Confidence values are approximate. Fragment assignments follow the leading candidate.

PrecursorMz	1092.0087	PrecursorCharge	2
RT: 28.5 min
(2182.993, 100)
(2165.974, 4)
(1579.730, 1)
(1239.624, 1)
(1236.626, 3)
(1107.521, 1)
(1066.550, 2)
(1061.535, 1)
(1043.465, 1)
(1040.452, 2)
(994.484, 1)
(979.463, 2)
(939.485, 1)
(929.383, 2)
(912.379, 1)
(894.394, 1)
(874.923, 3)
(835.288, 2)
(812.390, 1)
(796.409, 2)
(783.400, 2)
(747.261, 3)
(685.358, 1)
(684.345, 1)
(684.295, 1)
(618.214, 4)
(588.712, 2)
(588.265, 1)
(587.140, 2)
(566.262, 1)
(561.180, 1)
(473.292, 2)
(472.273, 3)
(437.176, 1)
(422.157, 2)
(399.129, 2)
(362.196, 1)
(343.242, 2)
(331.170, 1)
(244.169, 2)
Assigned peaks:
244.169  y2 +PK
472.273  y4 +EV
684.345  y6 +PD
1236.626  y11
783.400  y14^2 +ESI
618.214  b6
747.261  b7 +E
912.379  b17-NH3^2
2182.993  prec
Best match: [-17.0265]-QDGNYGESIYGGKFPDEVPK [90%]
Mods: cyclisation to pyroglutamate on the N-terminus; Elemental formula: C98H139N23O34; Monoisotopic mass: 2181.9855 Da; Explained intensity: 70%; Residues the ladder does not order: Q1-G6, S8-I9, Y10-F14, P15-D16, E17-V18, P19-K20

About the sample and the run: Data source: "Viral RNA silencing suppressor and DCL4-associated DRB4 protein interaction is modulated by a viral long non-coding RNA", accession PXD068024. The biological source of the sample is Nicotiana benthamiana. The study searches for host protein partners of the beet necrotic yellow vein virus silencing suppressor p14 in Nicotiana benthamiana leaves. Partners were captured by anti-Flag immunoprecipitation of transiently expressed Flag-p14 (against untagged p14) and by TurboID proximity labelling of TurboID-EYFP-p14 (against TurboID-EYFP), three biological replicates per construct, followed by LC-MS/MS. Conditions of this sample: material: leaf; treatment: TurboID-EYFP-p14 (bait); extract: streptavidin enrichment of biotinylated proteins; dose: 200 µM biotin; time: 40 h post-infiltration plus 6 h biotin; method: timsTOF Pro 2, DDA. The digesting enzyme was trypsin.